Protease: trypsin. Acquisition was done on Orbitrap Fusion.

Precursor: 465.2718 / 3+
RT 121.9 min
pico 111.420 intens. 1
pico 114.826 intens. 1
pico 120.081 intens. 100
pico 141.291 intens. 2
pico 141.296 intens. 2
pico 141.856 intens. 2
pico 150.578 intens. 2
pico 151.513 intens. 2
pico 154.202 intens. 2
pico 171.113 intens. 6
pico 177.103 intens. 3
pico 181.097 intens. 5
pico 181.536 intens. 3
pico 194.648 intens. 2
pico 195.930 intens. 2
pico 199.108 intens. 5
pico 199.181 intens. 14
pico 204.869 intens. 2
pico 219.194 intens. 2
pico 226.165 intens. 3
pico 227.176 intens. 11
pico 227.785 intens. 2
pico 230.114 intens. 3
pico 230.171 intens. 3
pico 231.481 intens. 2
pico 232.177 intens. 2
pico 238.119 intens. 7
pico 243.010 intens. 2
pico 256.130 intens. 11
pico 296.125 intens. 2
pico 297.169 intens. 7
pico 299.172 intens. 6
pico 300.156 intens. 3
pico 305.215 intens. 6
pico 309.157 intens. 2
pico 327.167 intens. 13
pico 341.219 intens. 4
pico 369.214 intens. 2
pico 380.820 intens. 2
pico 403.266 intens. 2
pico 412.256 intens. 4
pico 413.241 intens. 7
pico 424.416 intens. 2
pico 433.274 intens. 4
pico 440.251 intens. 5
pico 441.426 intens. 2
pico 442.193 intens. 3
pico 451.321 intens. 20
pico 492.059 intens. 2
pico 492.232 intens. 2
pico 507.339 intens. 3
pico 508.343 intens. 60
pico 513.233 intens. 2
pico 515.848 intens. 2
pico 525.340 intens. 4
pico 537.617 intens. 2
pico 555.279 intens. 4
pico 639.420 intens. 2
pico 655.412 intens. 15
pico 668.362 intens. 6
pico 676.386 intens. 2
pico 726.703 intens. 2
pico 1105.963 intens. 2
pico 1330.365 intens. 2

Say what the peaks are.
120.081 = imm. F; 508.343 = y2; 451.321 = y1; 655.412 = y3; 199.181 = a2; 327.167 = internal-PTGA; 227.176 = b2; 256.130 = internal-PTG; 238.119 = internal-PTG-18; 413.241 = b4; 305.215 = cleaved tag; 668.362 = b7; 171.113 = internal-PT-28; 199.108 = internal-PT; 181.097 = internal-PT-18; 300.156 = internal-LAD; 226.165 = y1^2; 230.114 = internal-TGA

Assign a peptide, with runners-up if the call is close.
{"LLADPTGAFGK[TMTpro]": "99%"}

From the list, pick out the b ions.
b2, b4 and b7.

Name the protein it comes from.
Peroxiredoxin-5, mitochondrial (Prdx5, P99029), residues 145 to 155.